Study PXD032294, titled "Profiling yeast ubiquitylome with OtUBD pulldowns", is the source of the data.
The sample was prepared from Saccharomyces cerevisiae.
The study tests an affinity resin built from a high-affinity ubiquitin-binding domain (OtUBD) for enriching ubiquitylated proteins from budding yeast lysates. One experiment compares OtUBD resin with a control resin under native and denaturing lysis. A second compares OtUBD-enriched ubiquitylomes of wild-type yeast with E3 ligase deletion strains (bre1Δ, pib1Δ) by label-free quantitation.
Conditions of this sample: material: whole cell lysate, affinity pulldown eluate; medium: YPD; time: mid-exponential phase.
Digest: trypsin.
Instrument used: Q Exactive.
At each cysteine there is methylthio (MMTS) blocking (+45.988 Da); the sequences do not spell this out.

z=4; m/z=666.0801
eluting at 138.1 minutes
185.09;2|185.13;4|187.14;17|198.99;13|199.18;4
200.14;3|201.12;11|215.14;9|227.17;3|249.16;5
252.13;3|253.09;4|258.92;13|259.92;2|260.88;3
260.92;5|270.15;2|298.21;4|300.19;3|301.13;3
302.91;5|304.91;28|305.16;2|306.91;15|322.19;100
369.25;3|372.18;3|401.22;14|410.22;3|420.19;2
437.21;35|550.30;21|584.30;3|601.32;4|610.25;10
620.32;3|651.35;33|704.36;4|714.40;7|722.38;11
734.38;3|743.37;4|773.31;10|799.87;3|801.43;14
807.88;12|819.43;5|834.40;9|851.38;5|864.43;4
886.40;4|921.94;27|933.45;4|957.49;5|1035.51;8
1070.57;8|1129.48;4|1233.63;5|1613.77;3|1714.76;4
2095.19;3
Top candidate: KTLEEINELYHDEIDPATLN[+0.9840]FR
How sure: firm
Not ruled out: none
PTMs: deamidation on N20
Elemental formula: C118H181N29O41
Precursor error: -2.1 ppm
Share of listed intensity explained: 65%
Cleavages seen: 14 of 21
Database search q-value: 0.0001
Organism: Saccharomyces cerevisiae
Observed mass: 2660.291 Da
Residues whose order the peaks leave open: K1-E5, N7-E8, H11-D12, F21-R22
Labelled peaks: 187.14 = int. TL-CO; 215.14 = int. TL; 252.13 = int. PAT-H2O; 253.09 = int. HD; 270.15 = int. PAT; 301.13 = int. YH; 305.16 = y(2)-NH3; 322.19 = y(2); 372.18 = int. LEE; 401.22 = y(7)-H2O^2+; 410.22 = y(7)^2+; 420.19 = y(3)-NH3; 437.21 = y(3); 550.30 = y(4); 584.30 = b(5)-NH3; 601.32 = b(5); 651.35 = y(5); 704.36 = y(6)-H2O; 714.40 = b(6); 722.38 = y(6); 743.37 = b(12)^2+; 801.43 = y(7)-H2O; 807.88 = b(13)^2+; 819.43 = y(7); 864.43 = b(14)^2+; 921.94 = b(15)^2+; 957.49 = b(8); 1070.57 = b(9); 1233.63 = b(10)